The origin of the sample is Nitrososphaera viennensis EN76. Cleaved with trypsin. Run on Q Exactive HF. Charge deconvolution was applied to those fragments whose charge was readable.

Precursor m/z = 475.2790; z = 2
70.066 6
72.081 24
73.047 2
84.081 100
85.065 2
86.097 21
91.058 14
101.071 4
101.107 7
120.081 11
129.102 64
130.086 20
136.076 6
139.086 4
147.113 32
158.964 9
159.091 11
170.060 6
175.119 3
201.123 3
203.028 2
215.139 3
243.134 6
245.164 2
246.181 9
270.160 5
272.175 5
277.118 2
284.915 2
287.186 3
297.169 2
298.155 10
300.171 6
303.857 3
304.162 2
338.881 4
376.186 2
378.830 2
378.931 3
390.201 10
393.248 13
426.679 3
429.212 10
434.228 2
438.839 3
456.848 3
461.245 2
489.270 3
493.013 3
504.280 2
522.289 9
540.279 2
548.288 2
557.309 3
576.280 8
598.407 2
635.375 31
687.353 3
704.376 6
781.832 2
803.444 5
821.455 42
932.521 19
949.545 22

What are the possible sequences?
KWIEFVK
Match probability: 99%

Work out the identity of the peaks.
147.113 = y1, 246.181 = y2, 393.248 = y3, 522.289 = y4, 635.375 = y5, 821.455 = y6, 557.309 = b4, 704.376 = b5, 803.444 = b6, 129.102 = y1-18, 130.086 = y1-17, 504.280 = y4-18, 297.169 = b2-18, 298.155 = b2-17, 540.279 = b4-17, 687.353 = b5-17, 101.107 = a1, 287.186 = a2, 949.545 = precursor, 215.139 = IE-28 internal, 243.134 = IE internal, 272.175 = WI-28 internal, 277.118 = EF internal, 300.171 = WI internal, 376.186 = EFV internal, 390.201 = IEF internal, 429.212 = WIE internal, 489.270 = IEFV internal, 576.280 = WIEF internal, 72.081 = imm V, 84.081 = imm K-17, 86.097 = imm L/I, 120.081 = imm F, 159.091 = imm W

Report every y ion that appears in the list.
y1, y2, y3, y4, y5 and y6.

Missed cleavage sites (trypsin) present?
1, on the C-terminal side of K1.

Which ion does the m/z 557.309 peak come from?
m/z 557.309 = b4; the first 4 residues (KWIE), charge 1+.